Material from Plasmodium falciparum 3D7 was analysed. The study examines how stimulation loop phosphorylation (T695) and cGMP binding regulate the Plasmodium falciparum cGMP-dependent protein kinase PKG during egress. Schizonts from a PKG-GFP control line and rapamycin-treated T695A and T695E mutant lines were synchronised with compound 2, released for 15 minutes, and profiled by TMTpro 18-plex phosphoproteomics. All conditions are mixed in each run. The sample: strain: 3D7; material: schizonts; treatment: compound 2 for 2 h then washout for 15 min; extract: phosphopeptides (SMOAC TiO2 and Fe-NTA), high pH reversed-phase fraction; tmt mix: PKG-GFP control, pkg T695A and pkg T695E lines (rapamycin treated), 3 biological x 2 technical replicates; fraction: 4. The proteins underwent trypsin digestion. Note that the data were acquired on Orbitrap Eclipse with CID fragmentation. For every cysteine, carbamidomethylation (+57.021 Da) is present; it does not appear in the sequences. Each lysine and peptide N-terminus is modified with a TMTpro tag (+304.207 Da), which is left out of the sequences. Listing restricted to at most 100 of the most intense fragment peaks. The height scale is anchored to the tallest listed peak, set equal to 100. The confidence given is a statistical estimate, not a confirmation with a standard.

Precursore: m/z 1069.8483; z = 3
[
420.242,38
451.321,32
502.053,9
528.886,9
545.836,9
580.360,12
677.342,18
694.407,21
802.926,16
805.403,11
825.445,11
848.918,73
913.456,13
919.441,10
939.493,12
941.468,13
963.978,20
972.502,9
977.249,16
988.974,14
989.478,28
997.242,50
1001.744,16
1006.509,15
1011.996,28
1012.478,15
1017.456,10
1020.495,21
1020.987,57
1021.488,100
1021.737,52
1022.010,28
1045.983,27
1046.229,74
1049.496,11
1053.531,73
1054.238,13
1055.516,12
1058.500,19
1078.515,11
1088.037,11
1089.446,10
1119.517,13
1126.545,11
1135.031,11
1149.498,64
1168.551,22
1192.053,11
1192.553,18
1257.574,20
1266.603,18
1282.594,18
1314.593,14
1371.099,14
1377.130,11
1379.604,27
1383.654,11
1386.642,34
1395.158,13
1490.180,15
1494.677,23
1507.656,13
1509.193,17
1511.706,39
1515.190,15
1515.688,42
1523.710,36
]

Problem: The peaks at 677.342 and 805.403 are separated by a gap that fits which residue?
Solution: Between the peaks lies a gap of 128.061, matching glutamine (Q), for which the residue mass is 128.059.

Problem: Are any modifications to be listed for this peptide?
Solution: Negative.

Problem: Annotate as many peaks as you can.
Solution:
y1 451.32
y2 580.36
y3 694.41
y4 825.45
y5 939.49
y6 1053.53
y7 1168.55
y8 1282.59
y9 1383.65
y10 1511.71
b1 420.24
b3 677.34
b4 805.40
b5 919.44
b7 1149.50
b9^2 848.92
b12^2 1020.50
b14^2 1135.03
b15^2 1192.05
b16^2 1257.57
b17^2 1314.59
y10-NH3 1494.68
b6-NH3 1017.46
b15^2 M+1 1192.55

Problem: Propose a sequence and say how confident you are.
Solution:
1. DQEQNDDKDQTNDNNMNEK (confident, 99%)

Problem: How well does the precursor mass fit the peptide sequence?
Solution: The error is +0.8 ppm relative to the theoretical m/z of 1069.8474.

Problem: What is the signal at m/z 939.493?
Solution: The ion at m/z 939.493 is y5, corresponding to the last 5 residues (NMNEK), charge 1+.